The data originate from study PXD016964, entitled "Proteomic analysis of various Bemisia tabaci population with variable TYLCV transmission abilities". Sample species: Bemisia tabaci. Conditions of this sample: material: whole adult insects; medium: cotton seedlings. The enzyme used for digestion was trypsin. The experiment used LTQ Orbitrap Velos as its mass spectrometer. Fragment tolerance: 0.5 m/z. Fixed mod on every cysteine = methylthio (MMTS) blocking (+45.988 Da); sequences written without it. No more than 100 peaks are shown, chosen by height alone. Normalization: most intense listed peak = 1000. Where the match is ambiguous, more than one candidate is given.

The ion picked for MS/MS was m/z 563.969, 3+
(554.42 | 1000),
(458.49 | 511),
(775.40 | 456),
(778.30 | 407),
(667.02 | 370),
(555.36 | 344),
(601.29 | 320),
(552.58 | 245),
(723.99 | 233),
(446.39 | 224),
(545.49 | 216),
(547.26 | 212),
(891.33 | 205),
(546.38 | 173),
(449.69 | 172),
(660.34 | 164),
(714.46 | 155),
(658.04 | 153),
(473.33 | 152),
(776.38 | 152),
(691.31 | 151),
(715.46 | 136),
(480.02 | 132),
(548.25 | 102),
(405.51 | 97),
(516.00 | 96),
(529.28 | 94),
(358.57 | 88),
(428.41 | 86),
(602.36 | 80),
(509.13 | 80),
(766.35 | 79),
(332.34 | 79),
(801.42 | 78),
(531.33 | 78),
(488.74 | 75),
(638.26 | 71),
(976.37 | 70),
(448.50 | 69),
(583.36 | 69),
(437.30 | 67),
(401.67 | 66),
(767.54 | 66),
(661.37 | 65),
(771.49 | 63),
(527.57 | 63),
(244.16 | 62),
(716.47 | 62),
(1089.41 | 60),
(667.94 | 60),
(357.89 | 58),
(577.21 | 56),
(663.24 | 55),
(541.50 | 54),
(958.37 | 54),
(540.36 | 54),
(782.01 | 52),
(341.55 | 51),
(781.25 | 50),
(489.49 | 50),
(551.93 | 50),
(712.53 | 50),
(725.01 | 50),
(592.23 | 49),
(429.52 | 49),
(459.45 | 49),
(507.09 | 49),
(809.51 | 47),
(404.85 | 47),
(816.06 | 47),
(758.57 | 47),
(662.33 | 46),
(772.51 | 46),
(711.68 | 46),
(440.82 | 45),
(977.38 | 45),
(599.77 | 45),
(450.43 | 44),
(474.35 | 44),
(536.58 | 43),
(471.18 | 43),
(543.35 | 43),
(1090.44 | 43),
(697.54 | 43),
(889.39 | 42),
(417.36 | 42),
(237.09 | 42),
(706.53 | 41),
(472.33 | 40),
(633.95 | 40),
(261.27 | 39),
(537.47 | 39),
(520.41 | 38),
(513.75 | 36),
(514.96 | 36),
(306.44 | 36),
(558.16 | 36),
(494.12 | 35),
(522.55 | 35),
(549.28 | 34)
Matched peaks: 244.16 y2 +PK, 473.33 y4 +DN, 601.29 y5 +K, 714.46 y6 +I, 801.42 y7 +S, 458.49 y8 2+ +N, 516.00 y9 2+ +D, 446.39 b4, 547.26 b5 +T, 660.34 b6 +L, 775.40 b7 +D, 889.39 b8 +N, 545.49 b10 2+ +SI, 667.02 b12 2+ +KD, 723.99 b13 2+ +N, 583.36 y5-H2O, 529.28 b5-H2O, 449.69 y8-NH3 2+ or y8-H2O 2+, 658.04 b12-H2O 2+ or y12 2+, 474.35 y4 13C, 548.25 b5 13C, 602.36 y5 13C, 661.37 b6 13C, 776.38 b7 13C
Likeliest peptide: RFAATLDNSIKDNPK
Assignment confidence: high
PTMs: none | Chemical formula: C73H120N22O24 | Monoisotopic mass: 1688.8846 Da | Explained intensity: 40% | Cleavages seen: 10 of 14 | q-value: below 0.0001 | Organism: Bemisia tabaci | Order not shown by the fragments: R1-A4, P14-K15